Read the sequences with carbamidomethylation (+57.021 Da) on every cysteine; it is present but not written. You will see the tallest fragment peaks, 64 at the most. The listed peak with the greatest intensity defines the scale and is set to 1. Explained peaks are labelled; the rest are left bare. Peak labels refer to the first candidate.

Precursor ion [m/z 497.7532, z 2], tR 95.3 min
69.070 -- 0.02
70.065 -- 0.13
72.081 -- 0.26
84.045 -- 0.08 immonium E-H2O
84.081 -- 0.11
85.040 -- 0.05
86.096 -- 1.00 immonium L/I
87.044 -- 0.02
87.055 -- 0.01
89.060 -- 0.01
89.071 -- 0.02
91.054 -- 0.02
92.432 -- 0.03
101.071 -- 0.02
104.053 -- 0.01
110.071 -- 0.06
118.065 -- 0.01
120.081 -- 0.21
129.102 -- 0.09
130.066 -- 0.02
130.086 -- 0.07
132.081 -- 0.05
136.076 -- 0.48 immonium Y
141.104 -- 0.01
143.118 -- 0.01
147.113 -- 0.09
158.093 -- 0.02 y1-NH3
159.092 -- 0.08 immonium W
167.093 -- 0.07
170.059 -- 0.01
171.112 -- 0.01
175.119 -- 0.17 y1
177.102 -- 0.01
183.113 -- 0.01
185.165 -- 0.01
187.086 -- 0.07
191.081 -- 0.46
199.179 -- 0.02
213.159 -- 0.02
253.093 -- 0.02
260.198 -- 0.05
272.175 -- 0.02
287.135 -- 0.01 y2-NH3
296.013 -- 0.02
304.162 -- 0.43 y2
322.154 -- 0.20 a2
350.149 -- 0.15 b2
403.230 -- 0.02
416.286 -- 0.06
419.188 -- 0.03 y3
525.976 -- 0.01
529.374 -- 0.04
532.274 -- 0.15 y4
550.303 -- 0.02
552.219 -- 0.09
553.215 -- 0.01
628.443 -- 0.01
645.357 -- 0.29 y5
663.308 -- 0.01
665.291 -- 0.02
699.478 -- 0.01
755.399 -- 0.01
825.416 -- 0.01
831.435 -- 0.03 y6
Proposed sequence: YWILDER (99%)
Elemental formula: C47H67N11O13
Monoisotopic mass: 993.4920 Da
Matched intensity: 56%
Bond coverage: 6 of 6
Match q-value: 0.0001
Stretches of unproven order: none
Looks chimeric with: ILDHDSIAVIGVIK, 3+, precursor 498.30. Ions: y1 at 147.113, y2 at 260.198, y4 at 416.286, y5 at 529.374, y6 at 628.443, y7 at 699.478

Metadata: Sample details: organism: Helicobacter pylori. The enzyme used for digestion was trypsin.